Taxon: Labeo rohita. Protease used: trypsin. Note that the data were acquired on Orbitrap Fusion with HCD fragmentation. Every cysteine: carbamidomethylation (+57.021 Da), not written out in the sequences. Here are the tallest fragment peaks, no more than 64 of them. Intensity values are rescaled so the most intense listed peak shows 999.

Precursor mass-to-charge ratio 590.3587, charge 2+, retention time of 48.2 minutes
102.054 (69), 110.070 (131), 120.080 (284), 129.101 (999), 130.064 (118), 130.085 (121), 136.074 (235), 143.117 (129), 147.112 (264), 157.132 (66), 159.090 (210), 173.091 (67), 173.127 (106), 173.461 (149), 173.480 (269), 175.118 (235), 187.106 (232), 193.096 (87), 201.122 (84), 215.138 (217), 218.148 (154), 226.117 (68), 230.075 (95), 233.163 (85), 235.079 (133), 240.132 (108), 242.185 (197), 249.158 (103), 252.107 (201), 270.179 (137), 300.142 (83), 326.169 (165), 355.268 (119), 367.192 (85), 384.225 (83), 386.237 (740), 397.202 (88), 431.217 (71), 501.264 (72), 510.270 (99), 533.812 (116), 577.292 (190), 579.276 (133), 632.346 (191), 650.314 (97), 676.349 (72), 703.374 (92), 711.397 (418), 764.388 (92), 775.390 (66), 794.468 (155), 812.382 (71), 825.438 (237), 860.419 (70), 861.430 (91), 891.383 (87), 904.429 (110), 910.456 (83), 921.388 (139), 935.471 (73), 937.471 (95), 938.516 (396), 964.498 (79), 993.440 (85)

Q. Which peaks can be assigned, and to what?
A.
m/z 129.101: y(1)-H2O
m/z 130.085: y(1)-NH3
m/z 147.112: y(1)
m/z 201.122: y(2)-NH3
m/z 218.148: y(2)
m/z 240.132: internal PAA
m/z 242.185: b(2)
m/z 326.169: internal PLD
m/z 355.268: b(3)
m/z 386.237: y(4)
m/z 397.202: internal LDPA
m/z 501.264: y(5)
m/z 533.812: y(10)²⁺
m/z 711.397: y(7)
m/z 794.468: b(7)
m/z 825.438: y(8)
m/z 938.516: y(9)

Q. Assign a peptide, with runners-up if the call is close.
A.
#1 IKLNPLDPAAK (confidence 99%)

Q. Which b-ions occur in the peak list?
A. b2, b3 and b7.

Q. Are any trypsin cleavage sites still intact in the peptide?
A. The sequence shows 1: after K2.

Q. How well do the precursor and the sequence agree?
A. Error in ppm: +0.5 (calculated m/z 590.3584).

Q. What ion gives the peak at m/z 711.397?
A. The signal at m/z 711.397 corresponds to y(7), namely the last 7 residues (PLDPAAK), charge 1+.